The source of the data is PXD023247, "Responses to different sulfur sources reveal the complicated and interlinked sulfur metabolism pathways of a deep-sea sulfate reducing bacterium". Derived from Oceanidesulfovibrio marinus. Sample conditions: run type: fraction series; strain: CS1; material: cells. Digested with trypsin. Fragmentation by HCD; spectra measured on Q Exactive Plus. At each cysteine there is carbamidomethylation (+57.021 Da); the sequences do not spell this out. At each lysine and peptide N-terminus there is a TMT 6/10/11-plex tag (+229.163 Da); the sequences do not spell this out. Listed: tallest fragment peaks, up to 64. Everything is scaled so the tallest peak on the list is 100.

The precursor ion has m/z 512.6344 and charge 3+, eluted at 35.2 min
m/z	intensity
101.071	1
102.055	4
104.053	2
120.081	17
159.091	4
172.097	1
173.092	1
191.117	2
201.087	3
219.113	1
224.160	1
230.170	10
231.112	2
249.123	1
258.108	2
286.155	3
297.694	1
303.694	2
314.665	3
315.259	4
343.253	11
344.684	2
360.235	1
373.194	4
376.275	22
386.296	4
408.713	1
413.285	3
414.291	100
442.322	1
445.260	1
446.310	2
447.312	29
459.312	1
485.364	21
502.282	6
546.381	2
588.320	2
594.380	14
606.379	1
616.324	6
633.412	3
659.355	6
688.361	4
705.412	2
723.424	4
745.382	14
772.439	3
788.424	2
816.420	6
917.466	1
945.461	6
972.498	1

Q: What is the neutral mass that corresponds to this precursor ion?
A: A neutral mass of 1534.881 Da follows from (m/z − 1.00728) × 3.

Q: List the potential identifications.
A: AGTEAIMSVAK, 0.99

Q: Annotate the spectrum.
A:
y1 +K 376.275
y2 +A 447.312
y2^2 224.160
y3 +V 546.381
y4 +S 633.412
b4 588.320
b5 +A 659.355
b6 +I 772.439
b8-18 972.498
Imm-E 102.055
Imm-M 104.053
whole tag 230.170
Likely also present: GGTGWGAEFAK/3 at m/z 513.62, with b3 445.260, b4 502.282, y3 594.380, b5 688.361, y4 723.424, b6 745.382, b7 816.420, b8 945.461